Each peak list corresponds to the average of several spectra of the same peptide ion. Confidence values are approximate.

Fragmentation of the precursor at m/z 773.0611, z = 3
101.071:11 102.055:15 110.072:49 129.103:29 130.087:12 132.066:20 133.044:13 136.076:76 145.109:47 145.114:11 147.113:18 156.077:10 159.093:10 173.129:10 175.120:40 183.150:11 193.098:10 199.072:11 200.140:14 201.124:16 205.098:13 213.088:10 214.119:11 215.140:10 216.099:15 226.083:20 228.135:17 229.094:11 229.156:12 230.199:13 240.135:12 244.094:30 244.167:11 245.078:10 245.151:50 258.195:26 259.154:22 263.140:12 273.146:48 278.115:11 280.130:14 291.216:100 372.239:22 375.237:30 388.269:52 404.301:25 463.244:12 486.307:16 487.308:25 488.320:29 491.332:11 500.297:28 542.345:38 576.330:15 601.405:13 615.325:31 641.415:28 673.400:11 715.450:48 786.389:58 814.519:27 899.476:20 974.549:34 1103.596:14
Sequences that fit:
1. (itraq4)-NIQDGNLSNNEC(cam)VNILSLR (99%)
Modifications: an iTRAQ 4-plex tag on the N-terminus and carbamidomethylation on C12
Molecular formula: C92[13C]3H161N30[15N]O34S
Backbone bonds with an ion: 14 of 18
Residues whose order the peaks leave open: G5-N6, S8-N10, S17-L18
Identified fragments:
101.071 11 imm Q
102.055 15 imm E
110.072 49 n/a
129.103 29 n/a
130.087 12 n/a
132.066 20 n/a
133.044 13 imm C(cam)
136.076 76 n/a
145.109 47 whole tag
145.114 11 n/a
147.113 18 n/a
156.077 10 n/a
159.093 10 n/a
173.129 10 n/a
175.120 40 y1
183.150 11 n/a
193.098 10 n/a
199.072 11 n/a
200.140 14 n/a
201.124 16 n/a
205.098 13 n/a
213.088 10 n/a
214.119 11 n/a
215.140 10 n/a
216.099 15 n/a
226.083 20 n/a
228.135 17 n/a
229.094 11 n/a
229.156 12 n/a
230.199 13 n/a
240.135 12 n/a
244.094 30 n/a
244.167 11 n/a
245.078 10 n/a
245.151 50 n/a
258.195 26 n/a
259.154 22 b1
263.140 12 n/a
273.146 48 n/a
278.115 11 n/a
280.130 14 n/a
291.216 100 n/a
372.239 22 b2
375.237 30 y3
388.269 52 n/a
404.301 25 n/a
463.244 12 n/a
486.307 16 n/a
487.308 25 n/a
488.320 29 y4
491.332 11 n/a
500.297 28 b3
542.345 38 n/a
576.330 15 n/a
601.405 13 y5
615.325 31 b4
641.415 28 n/a
673.400 11 n/a
715.450 48 y6
786.389 58 b6
814.519 27 y7
899.476 20 b7
974.549 34 y8
1103.596 14 y9

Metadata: Species of origin: Plasmodium falciparum. Peptides were fragmented with HCD.